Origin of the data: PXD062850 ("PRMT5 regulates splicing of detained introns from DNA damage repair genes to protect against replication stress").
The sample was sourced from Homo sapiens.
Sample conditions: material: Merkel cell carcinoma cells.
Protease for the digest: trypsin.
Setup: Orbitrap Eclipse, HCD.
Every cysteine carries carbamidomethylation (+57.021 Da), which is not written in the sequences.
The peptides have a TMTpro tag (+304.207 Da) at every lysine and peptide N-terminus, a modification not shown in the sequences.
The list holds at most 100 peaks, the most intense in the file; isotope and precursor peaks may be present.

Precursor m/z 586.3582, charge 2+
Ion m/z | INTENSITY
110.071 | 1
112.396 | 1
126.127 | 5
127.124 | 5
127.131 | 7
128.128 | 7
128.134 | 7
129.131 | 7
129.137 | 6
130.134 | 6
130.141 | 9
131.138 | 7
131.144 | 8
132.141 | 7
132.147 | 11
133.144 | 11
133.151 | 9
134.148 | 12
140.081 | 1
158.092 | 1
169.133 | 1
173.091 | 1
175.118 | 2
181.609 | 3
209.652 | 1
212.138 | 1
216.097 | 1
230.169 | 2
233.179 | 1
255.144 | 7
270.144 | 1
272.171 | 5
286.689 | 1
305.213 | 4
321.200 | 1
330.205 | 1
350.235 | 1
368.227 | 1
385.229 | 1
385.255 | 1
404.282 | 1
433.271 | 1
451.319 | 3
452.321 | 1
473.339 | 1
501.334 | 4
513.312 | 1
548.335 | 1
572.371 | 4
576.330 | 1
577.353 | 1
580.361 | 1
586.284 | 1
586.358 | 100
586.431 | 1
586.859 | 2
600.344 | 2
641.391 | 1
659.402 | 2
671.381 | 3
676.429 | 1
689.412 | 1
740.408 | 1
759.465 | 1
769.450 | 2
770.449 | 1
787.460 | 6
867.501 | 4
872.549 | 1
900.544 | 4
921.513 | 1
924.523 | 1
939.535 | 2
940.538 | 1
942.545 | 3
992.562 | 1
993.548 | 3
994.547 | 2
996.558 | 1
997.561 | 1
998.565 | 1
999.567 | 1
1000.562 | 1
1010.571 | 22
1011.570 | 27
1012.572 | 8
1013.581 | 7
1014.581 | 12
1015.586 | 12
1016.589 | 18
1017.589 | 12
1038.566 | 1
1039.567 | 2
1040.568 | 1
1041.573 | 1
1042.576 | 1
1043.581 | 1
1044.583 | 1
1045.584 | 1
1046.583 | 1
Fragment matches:
y1+ +R 175.118
y2+ +P 272.171
y3+ +L 385.255
y4+ +Q 513.312
y5+ +S 600.344
y6+ +A 671.381
b2+ +PV 501.334
b3+ +A 572.371
b4+ +S 659.402
b5+ +Q 787.460
b6+ +L 900.544
y1-NH3+ 158.092
y2-NH3+ 255.144
y3-NH3+ 368.227
b4-H2O+ 641.391
b5-H2O+ 769.450
a2+ 473.339
a5+ 759.465
a6+ 872.549
prec-H2O++ 577.353
prec++ 586.358
intact tag 305.213
reporter ion 126.127
reporter ion 127.124
reporter ion 127.131
reporter ion 128.128
reporter ion 128.134
reporter ion 129.131
reporter ion 129.137
reporter ion 130.134
reporter ion 130.141
reporter ion 131.138
reporter ion 131.144
reporter ion 132.141
reporter ion 132.147
reporter ion 133.144
reporter ion 133.151
reporter ion 134.148
prec++ isotope 586.859
b5-H2O+ isotope 770.449
Best match: PVASQLPR (confidence 0.99)
Calculated monoisotopic mass: 1170.7045 Da
Precursor mass error: -2.3 ppm
Bonds covered: 6 of 7
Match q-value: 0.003
Precursor neutral mass: 1170.702 Da